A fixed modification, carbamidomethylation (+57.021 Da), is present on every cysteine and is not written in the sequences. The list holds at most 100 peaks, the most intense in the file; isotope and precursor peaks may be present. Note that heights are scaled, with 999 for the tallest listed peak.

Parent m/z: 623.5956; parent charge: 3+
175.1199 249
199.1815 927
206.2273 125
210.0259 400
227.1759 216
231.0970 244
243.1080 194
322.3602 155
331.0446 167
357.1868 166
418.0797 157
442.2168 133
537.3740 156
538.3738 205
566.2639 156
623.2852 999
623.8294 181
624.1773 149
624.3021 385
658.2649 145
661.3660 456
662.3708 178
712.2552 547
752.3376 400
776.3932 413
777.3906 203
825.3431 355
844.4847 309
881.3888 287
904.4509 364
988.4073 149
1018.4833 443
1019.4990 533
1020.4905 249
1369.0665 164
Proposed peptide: DDTHNELYEEGNNYR (90%)
Elemental formula: C77H109N23O32 | Calculated monoisotopic mass: 1867.7609 Da | Explained intensity: 19% | Bond coverage: 5 of 14 | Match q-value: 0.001 | Precursor neutral mass: 1867.765 Da | Stretches of unproven order: D1-E6, E10-Y14
Peaks accounted for:
y1	175.1199
y6	752.3376
y7	881.3888
b6	712.2552
b7	825.3431
b8	988.4073

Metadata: Sample details: organism: Plasmodium falciparum; strain: NF54; extract: streptavidin pull-down of biotinylated proteins; method: nanoLC-MS/MS Orbitrap Exploris 480 DDA positive mode. Digested with trypsin. The peptide ions were fragmented by HCD.